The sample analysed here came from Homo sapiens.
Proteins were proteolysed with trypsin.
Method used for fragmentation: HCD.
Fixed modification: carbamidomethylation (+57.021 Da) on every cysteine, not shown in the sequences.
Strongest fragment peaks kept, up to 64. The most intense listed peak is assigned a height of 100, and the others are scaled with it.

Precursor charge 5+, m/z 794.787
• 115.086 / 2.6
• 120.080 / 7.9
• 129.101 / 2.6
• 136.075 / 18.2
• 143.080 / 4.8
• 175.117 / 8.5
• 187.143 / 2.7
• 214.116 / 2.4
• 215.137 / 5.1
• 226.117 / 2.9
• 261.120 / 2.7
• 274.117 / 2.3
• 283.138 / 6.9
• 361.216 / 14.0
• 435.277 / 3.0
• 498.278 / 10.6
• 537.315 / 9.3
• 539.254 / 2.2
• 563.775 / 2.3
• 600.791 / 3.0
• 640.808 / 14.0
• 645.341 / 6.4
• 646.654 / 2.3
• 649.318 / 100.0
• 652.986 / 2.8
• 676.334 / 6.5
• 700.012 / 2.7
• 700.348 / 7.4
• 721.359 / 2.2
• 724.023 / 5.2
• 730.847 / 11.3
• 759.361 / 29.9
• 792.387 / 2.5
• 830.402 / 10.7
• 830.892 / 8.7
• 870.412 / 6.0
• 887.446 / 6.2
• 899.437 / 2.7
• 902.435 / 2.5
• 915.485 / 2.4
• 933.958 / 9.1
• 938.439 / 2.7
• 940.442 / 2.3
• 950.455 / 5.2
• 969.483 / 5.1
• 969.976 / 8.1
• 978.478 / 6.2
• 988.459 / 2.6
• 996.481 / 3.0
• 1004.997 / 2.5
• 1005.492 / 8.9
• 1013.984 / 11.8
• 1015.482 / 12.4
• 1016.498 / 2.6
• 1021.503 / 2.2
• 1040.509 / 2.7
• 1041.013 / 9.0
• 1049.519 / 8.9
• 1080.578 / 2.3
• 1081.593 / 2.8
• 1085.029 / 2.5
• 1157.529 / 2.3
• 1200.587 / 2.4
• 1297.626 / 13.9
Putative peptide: LTSWYLNQAGGDLGHLASAAAAAAAAGYPGQQQNFHSVR - 0.90
Molecular formula: C175H261N53O54; Calculated monoisotopic mass: 3968.9306 Da; Intensity explained: 81%; Source protein: Forkhead box protein C1 (FOXC1, Q12948); Position in protein: 470-508; Protein's organism: Homo sapiens; Measured neutral mass: 3968.899 Da; Stretches of unproven order: L1-T2, S3-A17, S18-A19, G30-Q31, Q33-N34, S37-V38
Matched peaks:
• 115.086 / 2.6 int AA-CO
• 120.080 / 7.9 imm F
• 129.101 / 2.6 none
• 136.075 / 18.2 imm Y
• 143.080 / 4.8 int AA
• 175.117 / 8.5 y1
• 187.143 / 2.7 a2
• 214.116 / 2.4 int AAA
• 215.137 / 5.1 b2
• 226.117 / 2.9 none
• 261.120 / 2.7 int YP
• 274.117 / 2.3 int SW
• 283.138 / 6.9 int PGQ
• 361.216 / 14.0 y3
• 435.277 / 3.0 none
• 498.278 / 10.6 y4
• 537.315 / 9.3 none
• 539.254 / 2.2 int PGQQQ
• 563.775 / 2.3 y9-NH3++
• 600.791 / 3.0 y10++
• 640.808 / 14.0 y11-NH3++
• 645.341 / 6.4 y5
• 646.654 / 2.3 none
• 649.318 / 100.0 y11++
• 652.986 / 2.8 none
• 676.334 / 6.5 none
• 700.012 / 2.7 none
• 700.348 / 7.4 none
• 721.359 / 2.2 none
• 724.023 / 5.2 none
• 730.847 / 11.3 y12++
• 759.361 / 29.9 y13++
• 792.387 / 2.5 none
• 830.402 / 10.7 y15++
• 830.892 / 8.7 none
• 870.412 / 6.0 y7-NH3
• 887.446 / 6.2 y7
• 899.437 / 2.7 b17++
• 902.435 / 2.5 none
• 915.485 / 2.4 none
• 933.958 / 9.1 b18-H2O++
• 938.439 / 2.7 none
• 940.442 / 2.3 none
• 950.455 / 5.2 none
• 969.483 / 5.1 b19-H2O++
• 969.976 / 8.1 b19-NH3++
• 978.478 / 6.2 b19++
• 988.459 / 2.6 none
• 996.481 / 3.0 none
• 1004.997 / 2.5 b20-H2O++
• 1005.492 / 8.9 b20-NH3++
• 1013.984 / 11.8 b20++
• 1015.482 / 12.4 y8
• 1016.498 / 2.6 none
• 1021.503 / 2.2 none
• 1040.509 / 2.7 b21-H2O++
• 1041.013 / 9.0 b21-NH3++
• 1049.519 / 8.9 b21++
• 1080.578 / 2.3 none
• 1081.593 / 2.8 none
• 1085.029 / 2.5 b22++
• 1157.529 / 2.3 none
• 1200.587 / 2.4 y10
• 1297.626 / 13.9 y11